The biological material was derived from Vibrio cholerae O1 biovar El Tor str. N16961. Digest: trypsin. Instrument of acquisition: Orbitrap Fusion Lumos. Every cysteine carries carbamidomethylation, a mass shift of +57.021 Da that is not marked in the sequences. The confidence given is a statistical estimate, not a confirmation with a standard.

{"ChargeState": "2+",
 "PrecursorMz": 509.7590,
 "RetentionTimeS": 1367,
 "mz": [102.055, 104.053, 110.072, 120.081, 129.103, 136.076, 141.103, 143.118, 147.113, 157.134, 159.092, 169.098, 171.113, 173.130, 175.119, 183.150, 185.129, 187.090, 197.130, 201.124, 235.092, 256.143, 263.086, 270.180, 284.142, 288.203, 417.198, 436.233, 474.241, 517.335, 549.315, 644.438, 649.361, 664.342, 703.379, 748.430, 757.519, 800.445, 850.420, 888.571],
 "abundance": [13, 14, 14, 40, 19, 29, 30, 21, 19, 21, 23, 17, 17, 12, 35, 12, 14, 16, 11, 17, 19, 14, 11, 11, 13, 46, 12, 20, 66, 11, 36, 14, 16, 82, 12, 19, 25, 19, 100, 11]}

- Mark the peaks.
  120.081 -> Imm-F; 141.103 -> a2+; 159.092 -> Imm-W; 169.098 -> b2+; 175.119 -> y1+; 256.143 -> int(PW-CO); 284.142 -> int(PW); 417.198 -> y6-NH3++; 436.233 -> y3+; 474.241 -> y7++; 549.315 -> y4+; 664.342 -> y5+; 850.420 -> y6+

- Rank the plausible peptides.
  APWDLFNR - 99%